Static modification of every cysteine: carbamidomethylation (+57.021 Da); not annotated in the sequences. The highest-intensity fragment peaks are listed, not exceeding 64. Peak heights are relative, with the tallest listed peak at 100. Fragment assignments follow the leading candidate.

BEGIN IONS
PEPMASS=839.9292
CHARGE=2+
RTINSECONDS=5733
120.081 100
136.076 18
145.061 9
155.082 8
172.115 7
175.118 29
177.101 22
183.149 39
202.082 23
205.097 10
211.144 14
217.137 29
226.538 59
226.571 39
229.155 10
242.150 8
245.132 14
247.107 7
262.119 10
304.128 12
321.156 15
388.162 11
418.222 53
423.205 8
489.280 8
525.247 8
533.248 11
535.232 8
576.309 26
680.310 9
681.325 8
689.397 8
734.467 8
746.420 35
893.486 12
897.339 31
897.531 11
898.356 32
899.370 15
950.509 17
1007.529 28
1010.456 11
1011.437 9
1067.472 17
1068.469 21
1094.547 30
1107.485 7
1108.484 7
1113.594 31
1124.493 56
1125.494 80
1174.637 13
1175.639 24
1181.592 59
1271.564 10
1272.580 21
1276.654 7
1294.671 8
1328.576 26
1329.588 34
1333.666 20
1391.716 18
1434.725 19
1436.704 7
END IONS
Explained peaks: 175.118 [y1+], 734.467 [y6+], 897.531 [y7+], 1113.594 [y9+], 1276.654 [y10+], 1333.666 [y11+], 1434.725 [y12+], 245.132 [b2+], 217.137 [a2+], 120.081 [immonium F], 136.076 [immonium Y]
Rank 1: MLTGYSEYSIFVLR [0.90]
Calculated mass: 1677.8436 Da | Matched intensity: 21% | Bond coverage: 7 of 13 | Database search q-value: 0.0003 | Source protein: Aspartate carbamoyltransferase (pyrB, A0ABX5QUT0) | Organism: Fervidobacterium changbaicum | Peptide ends: one end was not made by the enzyme | Residues the ladder does not order: M1-L2, S6-E7, S9-L13

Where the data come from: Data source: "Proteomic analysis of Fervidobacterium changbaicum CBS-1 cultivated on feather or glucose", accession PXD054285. Origin (species): Fervidobacterium changbaicum. The sample: strain: CBS-1; genome: CP026721. The enzyme used for digestion was trypsin. Note that the instrument was Orbitrap Exploris 480.